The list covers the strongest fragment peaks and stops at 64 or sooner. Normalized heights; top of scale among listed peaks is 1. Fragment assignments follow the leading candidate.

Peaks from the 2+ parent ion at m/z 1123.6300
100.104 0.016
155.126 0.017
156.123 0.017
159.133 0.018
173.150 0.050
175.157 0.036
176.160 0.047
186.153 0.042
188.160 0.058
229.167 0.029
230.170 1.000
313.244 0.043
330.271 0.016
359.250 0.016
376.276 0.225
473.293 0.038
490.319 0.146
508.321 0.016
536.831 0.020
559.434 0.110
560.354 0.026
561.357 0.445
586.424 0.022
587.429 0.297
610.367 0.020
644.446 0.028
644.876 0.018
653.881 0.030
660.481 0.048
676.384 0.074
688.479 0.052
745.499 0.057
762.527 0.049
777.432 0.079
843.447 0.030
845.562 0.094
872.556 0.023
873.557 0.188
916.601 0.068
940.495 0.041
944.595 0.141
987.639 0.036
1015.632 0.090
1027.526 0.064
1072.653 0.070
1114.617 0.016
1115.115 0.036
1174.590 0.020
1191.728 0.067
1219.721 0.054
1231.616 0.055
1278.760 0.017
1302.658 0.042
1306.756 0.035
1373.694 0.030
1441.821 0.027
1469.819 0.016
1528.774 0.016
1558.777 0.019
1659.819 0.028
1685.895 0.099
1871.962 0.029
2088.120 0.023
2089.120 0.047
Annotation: 376.276 -> y1 +K(+229.16); 490.319 -> y2 +N; 561.357 -> y3 +A; 676.384 -> y4 +D; 777.432 -> y5 +T; 940.495 -> y6 +Y; 1027.526 -> y7 +S; 1174.590 -> y8 +F; 1231.616 -> y9 +G; 1302.658 -> y10 +A; 1373.694 -> y11 +A; 1558.777 -> y13 +GQ; 1659.819 -> y14 +T; 587.429 -> b1 +(+229.16)-K(+229.16); 688.479 -> b2 +T; 745.499 -> b3 +G; 873.557 -> b4 +Q; 944.595 -> b5 +A; 1015.632 -> b6 +A; 1072.653 -> b7 +G; 536.831 -> b7++; 1219.721 -> b8 +F; 610.367 -> b8++; 1306.756 -> b9 +S; 653.881 -> b9++; 1469.819 -> b10 +Y; 1685.895 -> b12 +TD; 843.447 -> b12++; 359.250 -> y1-NH3; 473.293 -> y2-NH3; 644.876 -> b9-H2O++; 559.434 -> a1; 660.481 -> a2; 845.562 -> a4; 916.601 -> a5; 987.639 -> a6; 1191.728 -> a8; 1278.760 -> a9; 1441.821 -> a10; 1114.617 -> prec-H2O++; 1115.115 -> prec-NH3++; 230.170 -> whole tag
Best match: (+229.16)-K(+229.16)TGQAAGFSYTDANK(+229.16) (almost certain)
Mods: a TMT 6/10/11-plex tag on the N-terminus, a TMT 6/10/11-plex tag on K1 and a TMT 6/10/11-plex tag on K15 | Chemical formula: C91[13C]12H163N22[15N]3O30 | Calculated monoisotopic mass: 2245.2311 Da | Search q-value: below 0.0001 | Protein's organism: Mus musculus | Stretches of unproven order: none

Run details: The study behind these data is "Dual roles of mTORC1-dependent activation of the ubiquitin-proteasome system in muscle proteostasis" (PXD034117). Source species: Mus musculus. Proteins were subjected to digestion with trypsin. Instrument used: Q Exactive HF.